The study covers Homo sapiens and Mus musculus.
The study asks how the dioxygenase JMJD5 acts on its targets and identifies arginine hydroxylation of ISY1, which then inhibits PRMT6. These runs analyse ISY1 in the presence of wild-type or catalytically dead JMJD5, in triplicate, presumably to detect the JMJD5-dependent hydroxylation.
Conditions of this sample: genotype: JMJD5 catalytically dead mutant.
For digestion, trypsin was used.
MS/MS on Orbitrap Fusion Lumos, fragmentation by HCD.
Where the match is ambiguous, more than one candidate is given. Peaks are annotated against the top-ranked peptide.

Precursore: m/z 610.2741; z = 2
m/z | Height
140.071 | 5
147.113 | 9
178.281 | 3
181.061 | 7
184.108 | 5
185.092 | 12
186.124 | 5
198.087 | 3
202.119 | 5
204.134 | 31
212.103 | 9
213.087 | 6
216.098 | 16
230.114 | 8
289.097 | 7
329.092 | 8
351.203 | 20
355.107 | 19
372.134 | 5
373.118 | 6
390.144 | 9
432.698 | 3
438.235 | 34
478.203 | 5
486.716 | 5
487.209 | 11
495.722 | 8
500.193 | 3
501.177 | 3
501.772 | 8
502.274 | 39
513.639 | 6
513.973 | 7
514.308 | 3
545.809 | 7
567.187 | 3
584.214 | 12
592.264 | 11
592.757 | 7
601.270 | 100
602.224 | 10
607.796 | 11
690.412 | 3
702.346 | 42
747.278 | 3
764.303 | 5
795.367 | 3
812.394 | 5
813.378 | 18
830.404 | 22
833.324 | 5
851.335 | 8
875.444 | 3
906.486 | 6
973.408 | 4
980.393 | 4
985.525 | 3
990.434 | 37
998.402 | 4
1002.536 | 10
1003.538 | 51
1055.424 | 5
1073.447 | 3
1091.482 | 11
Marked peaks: 147.113 y1, 204.134 y2, 351.203 y3, 438.235 y4, 702.346 y6, 830.404 y7, 990.434 y8, 495.722 y8^2+, 1091.482 y9, 230.114 b2, 390.144 b3, 186.124 y2-18, 812.394 y7-18, 813.378 y7-17, 973.408 y8-17, 486.716 y8-18^2+, 487.209 y8-17^2+, 212.103 b2-18, 213.087 b2-17, 372.134 b3-18, 373.118 b3-17, 500.193 b4-18, 501.177 b4-17, 602.224 b5-17, 764.303 b6-18, 851.335 b7-18, 998.402 b8-18, 1055.424 b9-18, 202.119 a2, 601.270 precursor-18^2+, 289.097 internal C(+57.02)Q
Best hit: QTC(+57.02)QTYSFGK [very strong]
PTMs: carbamidomethylation on C3; Chemical formula: C52H78N14O18S; Monoisotopic mass: 1218.5339 Da; Error: -0.2 ppm; Intensity explained: 61%; Backbone bonds with an ion: 8 of 9; Measured neutral mass: 1218.534 Da